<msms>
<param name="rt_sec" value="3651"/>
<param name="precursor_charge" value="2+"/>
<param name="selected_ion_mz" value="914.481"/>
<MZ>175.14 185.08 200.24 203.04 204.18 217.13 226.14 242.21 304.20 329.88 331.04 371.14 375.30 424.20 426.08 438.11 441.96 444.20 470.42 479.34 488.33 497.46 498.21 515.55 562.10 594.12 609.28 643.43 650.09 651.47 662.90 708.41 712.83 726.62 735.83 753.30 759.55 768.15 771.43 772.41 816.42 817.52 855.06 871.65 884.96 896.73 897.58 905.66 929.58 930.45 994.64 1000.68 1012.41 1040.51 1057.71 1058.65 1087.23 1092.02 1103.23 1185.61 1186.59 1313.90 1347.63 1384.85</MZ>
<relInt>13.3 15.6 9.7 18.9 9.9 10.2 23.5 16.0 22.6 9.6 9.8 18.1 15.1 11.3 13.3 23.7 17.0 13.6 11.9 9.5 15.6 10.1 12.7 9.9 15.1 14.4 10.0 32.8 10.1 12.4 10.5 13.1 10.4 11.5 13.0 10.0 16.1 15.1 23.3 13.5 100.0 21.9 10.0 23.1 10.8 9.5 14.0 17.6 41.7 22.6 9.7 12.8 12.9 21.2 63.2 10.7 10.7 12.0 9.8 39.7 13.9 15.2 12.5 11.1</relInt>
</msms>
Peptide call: LAGSDAQQGALGGTLLAER, 0.99
Theoretical neutral mass: 1826.9486 Da
Intensity explained: 56%
Bond coverage: 14 of 18
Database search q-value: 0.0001
Neutral mass: 1826.947 Da
Stretches of unproven order: L1-A2, S4-D5, G13-L15
Identified fragments: y8 816.42, y11 1057.71, y9 929.58, y12 1185.61, b7 643.43, b8 771.43, y9+i 930.45, y2 304.20, y8+i 817.52, p-18^2 905.66, y7 759.55, b3 242.21, b2 185.08, y4 488.33, y13 1313.90, y3 375.30, y12+i 1186.59, b5 444.20, b8+i 772.41, y1 175.14, b11 1012.41, y10 1000.68, y4-18 470.42, y14 1384.85, y11+i 1058.65, b8-18 753.30, b11-18 994.64

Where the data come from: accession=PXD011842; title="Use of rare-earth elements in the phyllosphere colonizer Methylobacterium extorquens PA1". The material is from Methylorubrum extorquens PA1. Sample details: strain: PA1; material: bacterial cells; setting: in planta (Arabidopsis thaliana phyllosphere). Protease: trypsin. Instrument: Orbitrap Fusion (fragmentation by HCD). Fragment masses are of low resolution, good to about 0.5 m/z.